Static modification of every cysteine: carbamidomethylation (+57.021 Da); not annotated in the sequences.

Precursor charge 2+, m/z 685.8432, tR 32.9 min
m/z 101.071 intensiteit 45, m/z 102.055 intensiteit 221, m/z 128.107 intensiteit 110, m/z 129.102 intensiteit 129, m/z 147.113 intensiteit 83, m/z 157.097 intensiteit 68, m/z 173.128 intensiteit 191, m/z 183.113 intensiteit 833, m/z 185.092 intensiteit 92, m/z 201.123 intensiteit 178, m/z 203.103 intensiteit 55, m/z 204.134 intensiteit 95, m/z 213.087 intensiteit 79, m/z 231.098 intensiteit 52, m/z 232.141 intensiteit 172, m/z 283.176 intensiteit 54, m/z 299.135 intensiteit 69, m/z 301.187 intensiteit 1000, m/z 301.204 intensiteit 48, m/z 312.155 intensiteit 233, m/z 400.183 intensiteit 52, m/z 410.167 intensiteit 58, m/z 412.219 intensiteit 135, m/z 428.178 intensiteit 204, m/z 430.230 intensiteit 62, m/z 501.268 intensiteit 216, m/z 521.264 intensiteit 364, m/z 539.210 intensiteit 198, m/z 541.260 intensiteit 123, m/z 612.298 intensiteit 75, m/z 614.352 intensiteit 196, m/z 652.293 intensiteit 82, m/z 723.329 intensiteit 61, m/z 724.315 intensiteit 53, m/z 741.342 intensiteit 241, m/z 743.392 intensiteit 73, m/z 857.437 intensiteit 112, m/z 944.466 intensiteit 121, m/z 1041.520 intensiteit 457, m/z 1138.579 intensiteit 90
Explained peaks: imm. E at 102.055; y1-H2O+ at 129.102; y1+ at 147.113; internal-PS-CO at 157.097; a2+ at 173.128; b2-H2O+ at 183.113; internal-PS at 185.092; b2+ at 201.123; internal-TE-CO at 203.103; y2+ at 204.134; internal-TE-H2O at 213.087; internal-TE at 231.098; y3-H2O+ at 283.176; internal-PSN at 299.135; y3+ at 301.187; b3-H2O+ at 312.155; y4-H2O+ at 412.219; internal-EPSN at 428.178; y4+ at 430.230; y5+ at 501.268; y10++ at 521.264; internal-PSNEI at 541.260; internal-PSNEIA at 612.298; y6+ at 614.352; y7+ at 743.392; y8+ at 857.437; y9+ at 944.466; y10+ at 1041.520
First choice: VTEPSNEIAEPGK
Reliability: 99%
Modifications: none
Chemical formula: C58H95N15O23
Intensity explained: 82%
Bond coverage: 11 of 12
Protein: protein-glutamine gamma-glutamyltransferase (tgm2l, A0A671VEC6)
Precursor neutral mass: 1369.672 Da

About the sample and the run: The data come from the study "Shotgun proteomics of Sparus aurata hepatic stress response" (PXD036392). Source species: Sparus aurata. Protease: trypsin. Spectrometer: Q Exactive.